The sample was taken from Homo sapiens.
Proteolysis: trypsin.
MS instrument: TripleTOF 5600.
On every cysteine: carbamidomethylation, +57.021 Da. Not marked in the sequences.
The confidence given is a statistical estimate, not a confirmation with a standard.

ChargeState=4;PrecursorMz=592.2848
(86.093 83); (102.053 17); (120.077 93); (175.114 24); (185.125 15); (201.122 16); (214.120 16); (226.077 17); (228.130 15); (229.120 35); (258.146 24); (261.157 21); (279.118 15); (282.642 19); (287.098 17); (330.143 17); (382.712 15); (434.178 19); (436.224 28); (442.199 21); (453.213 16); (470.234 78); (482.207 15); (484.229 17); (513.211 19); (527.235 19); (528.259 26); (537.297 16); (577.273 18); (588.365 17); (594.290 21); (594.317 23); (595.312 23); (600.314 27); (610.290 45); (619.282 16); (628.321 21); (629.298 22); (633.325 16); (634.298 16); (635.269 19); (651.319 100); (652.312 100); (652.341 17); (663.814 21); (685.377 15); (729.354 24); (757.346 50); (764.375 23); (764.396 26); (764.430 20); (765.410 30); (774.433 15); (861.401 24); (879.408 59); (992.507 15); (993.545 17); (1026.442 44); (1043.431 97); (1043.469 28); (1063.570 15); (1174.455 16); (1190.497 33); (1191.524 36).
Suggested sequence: RTPDGTENGDFLALDLGGTNFR
Posterior probability: 0.90
Mods: none | Theoretical neutral mass: 2365.1299 Da | Error: -8.3 ppm | Explained intensity: 45% | Bond coverage: 10 of 21 | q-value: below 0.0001 | Organism: Homo sapiens | Order not fixed by the main ion series: R1-D4, G5-E7, N8-D10, L14-D15, G18-T19, N20-R22
Peaks accounted for: 436.224 y3 +NFR, 594.290 y5 +GT, 651.319 y6 +G, 764.396 y7 +L, 382.712 y7++, 992.507 y9 +LD, 1063.570 y10 +A, 470.234 b4, 757.346 b7 +GTE, 1043.431 b10 +NGD, 1190.497 b11 +F, 652.312 b12++ +L, 577.273 y5-NH3, 634.298 y6-NH3, 861.401 y16-NH3++, 453.213 b4-NH3, 610.290 b6-H2O, 513.211 b10-H2O++, 287.098 internal NGD, 86.093 L/I immonium, 102.053 E immonium